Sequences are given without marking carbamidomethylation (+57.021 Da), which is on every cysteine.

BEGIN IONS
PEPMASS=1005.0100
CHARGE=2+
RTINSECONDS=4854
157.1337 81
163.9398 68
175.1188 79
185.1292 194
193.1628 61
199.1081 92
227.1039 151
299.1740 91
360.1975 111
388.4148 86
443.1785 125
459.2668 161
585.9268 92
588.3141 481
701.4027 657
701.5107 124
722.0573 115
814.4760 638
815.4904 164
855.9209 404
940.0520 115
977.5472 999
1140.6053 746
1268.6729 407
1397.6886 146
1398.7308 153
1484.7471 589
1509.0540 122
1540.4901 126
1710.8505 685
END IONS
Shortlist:
* ALNPESEQYYIIEVNAR (99%)
PTMs: none
Formula: C89H137N23O30
Monoisotopic mass: 2007.9902 Da
Matched intensity: 85%
Backbone bonds with an ion: 13 of 16
Protein match: Multifunctional protein CAD (CAD, P27708)
Position in protein: 670-686
Protein's organism: Homo sapiens
Peak assignments: 157.1337 is a2, 175.1188 is y1, 185.1292 is b2, 199.1081 is PE-CO internal, 227.1039 is PE internal, 299.1740 is b3, 360.1975 is y3, 443.1785 is PESE internal, 459.2668 is y4, 588.3141 is y5, 701.4027 is y6, 814.4760 is y7, 855.9209 is y14++, 977.5472 is y8, 1140.6053 is y9, 1268.6729 is y10, 1397.6886 is y11, 1484.7471 is y12, 1710.8505 is y14

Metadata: Taxon: Homo sapiens. Note that fragmentation was by HCD.